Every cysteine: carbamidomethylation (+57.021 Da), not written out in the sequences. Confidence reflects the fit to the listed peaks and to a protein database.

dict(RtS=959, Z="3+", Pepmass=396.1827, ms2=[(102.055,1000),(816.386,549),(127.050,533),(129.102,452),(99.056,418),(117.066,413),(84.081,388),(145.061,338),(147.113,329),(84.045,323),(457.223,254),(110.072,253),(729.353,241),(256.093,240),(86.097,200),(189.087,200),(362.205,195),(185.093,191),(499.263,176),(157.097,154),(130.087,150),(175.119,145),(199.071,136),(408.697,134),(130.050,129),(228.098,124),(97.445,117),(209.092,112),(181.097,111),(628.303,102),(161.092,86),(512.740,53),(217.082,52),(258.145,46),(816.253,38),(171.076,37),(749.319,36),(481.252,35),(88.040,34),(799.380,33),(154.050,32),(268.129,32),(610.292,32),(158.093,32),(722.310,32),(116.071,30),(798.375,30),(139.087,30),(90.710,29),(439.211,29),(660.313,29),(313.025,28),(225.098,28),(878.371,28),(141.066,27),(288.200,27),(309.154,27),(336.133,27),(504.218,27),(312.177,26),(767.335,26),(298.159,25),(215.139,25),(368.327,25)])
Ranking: {"GSEPSTEHSQK": "99%"}
Elemental formula: C47H75N15O21
Theoretical neutral mass: 1185.5262 Da
Protein: Ankyrin-2 (Ank2, Q8C8R3)
Protein's organism: Mus musculus
Order not shown by the fragments: G1-S2, S9-Q10
Ion assignments: 147.113 [y1 +K] | 362.205 [y3 +SQ] | 499.263 [y4 +H] | 628.303 [y5 +E] | 729.353 [y6 +T] | 816.386 [y7 +S] | 408.697 [y7^2] | 457.223 [y8^2 +P] | 145.061 [b2 +GS] | 129.102 [y1-H2O] | 130.087 [y1-NH3] | 258.145 [y2-NH3] | 481.252 [y4-H2O] | 610.292 [y5-H2O] | 798.375 [y7-H2O] | 512.740 [y9-H2O^2] | 127.050 [b2-H2O] | 256.093 [b3-H2O] | 117.066 [a2] | 157.097 [int. PS-CO] | 161.092 [int. ST-CO] | 171.076 [int. ST-H2O] | 185.093 [int. PS] | 189.087 [int. ST] | 199.071 [int. SE-H2O] | 217.082 [int. SE] | 225.098 [int. HS] | 84.045 [imm. E-H2O] | 84.081 [imm. K-NH3] | 102.055 [imm. E] | 110.072 [imm. H]

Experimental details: The sample was sourced from Mus musculus. Conditions of this sample: material: whole brain lysate immunoprecipitate; treatment: anti-Gαo IP, GDP; dose: 100 µM nucleotide; extract: gel plug in-gel tryptic digest. Digestion enzyme: trypsin. The instrument in this experiment was Q Exactive Plus; ions were fragmented by HCD.